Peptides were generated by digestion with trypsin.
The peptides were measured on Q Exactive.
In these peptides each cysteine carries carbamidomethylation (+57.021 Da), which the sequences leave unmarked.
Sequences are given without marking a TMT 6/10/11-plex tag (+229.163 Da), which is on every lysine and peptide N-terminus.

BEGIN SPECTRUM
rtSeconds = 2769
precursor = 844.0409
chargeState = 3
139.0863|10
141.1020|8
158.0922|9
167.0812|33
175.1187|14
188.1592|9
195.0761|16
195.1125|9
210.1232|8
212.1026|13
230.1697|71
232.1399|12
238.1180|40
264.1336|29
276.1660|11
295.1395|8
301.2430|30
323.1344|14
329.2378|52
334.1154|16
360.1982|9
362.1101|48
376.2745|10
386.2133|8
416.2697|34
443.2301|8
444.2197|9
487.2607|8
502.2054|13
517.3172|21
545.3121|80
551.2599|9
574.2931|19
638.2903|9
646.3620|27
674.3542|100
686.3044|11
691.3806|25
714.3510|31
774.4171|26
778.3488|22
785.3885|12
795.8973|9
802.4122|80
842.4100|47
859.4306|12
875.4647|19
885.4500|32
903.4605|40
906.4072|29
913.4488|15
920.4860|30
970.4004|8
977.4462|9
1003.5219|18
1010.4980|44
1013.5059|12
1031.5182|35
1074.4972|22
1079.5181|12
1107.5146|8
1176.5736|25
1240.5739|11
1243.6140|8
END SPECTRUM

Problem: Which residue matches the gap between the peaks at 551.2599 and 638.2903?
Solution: With a residue mass of 87.0320, serine (S) matches the gap of 87.0304.

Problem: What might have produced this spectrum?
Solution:
- VSEEQTQPPS(+79.97)PAGAGM(+15.99)STAM(+15.99)GR, 98%

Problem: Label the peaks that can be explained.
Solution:
* 175.1187 = y1
* 232.1399 = y2
* 551.2599 = y5
* 638.2903 = y6
* 970.4004 = y10
* 329.2378 = b1
* 416.2697 = b2
* 545.3121 = b3
* 674.3542 = b4
* 802.4122 = b5
* 903.4605 = b6
* 1031.5182 = b7
* 158.0922 = y1-NH3
* 386.2133 = y4-CH4SO
* 487.2607 = y5-CH4SO
* 574.2931 = y6-CH4SO
* 778.3488 = y8-CH4SO
* 906.4072 = y10-CH4SO
* 977.4462 = y11-CH4SO
* 1074.4972 = y12-CH4SO
* 785.3885 = b5-NH3
* 885.4500 = b6-H2O
* 1013.5059 = b7-H2O
* 301.2430 = a1
* 517.3172 = a3
* 646.3620 = a4
* 774.4171 = a5
* 875.4647 = a6
* 1003.5219 = a7
* 362.1101 = internal-PPS(+79.97)
* 230.1697 = tag ion

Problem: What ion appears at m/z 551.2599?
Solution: It is y5 at m/z 551.2599: the last 5 residues (TAMGR), charge 1+.

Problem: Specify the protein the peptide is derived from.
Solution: Gamma-interferon-inducible protein 16 (IFI16, Q16666), residues 144 to 165.